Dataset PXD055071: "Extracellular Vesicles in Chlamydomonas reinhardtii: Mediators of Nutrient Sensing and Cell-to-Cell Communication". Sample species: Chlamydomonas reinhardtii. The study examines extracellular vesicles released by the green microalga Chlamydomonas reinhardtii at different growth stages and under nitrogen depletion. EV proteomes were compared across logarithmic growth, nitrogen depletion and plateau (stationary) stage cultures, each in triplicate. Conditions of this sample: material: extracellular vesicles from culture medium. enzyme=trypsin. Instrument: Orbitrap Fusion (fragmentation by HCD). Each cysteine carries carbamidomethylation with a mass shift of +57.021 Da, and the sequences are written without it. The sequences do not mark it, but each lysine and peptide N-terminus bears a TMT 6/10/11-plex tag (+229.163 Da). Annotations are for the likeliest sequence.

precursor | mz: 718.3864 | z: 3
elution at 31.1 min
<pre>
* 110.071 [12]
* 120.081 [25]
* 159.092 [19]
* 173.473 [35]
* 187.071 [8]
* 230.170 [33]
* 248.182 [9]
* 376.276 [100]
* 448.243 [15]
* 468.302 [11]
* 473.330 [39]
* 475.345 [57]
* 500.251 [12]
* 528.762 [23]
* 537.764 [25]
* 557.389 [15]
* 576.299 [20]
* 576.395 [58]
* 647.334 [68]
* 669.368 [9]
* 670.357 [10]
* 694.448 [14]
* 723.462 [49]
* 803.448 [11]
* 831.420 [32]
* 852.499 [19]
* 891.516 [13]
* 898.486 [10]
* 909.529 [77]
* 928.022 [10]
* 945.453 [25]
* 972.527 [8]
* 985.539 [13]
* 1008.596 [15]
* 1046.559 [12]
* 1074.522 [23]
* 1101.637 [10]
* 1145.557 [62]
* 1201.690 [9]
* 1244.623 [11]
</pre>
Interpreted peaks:
ion	m/z
y1 +K	376.276
y2 +V	475.345
y3 +T	576.395
y4 +F	723.462
y5 +E	852.499
y6 +G	909.529
y7 +V	1008.596
b1 +W[+31.9898]	448.243
b2 +Q	576.299
b3 +A	647.334
b5 +PS	831.420
b7 +WG	1074.522
b8 +A	1145.557
b9 +V	1244.623
y6-H2O	891.516
internal GE	187.071
immonium F	120.081
immonium W	159.092
intact tag	230.170
Proposed sequence: W[+31.9898]QAPSWGAVGEFTVK
Estimated confidence: high, 90%
Competing matches: none found
Modified residues: dioxidation on W1
Formula: C95[13C]8H151N21[15N]2O27
Backbone bonds with an ion: 12 of 14
Neutral mass: 2152.137 Da
Stretches of unproven order: P4-S5, W6-G7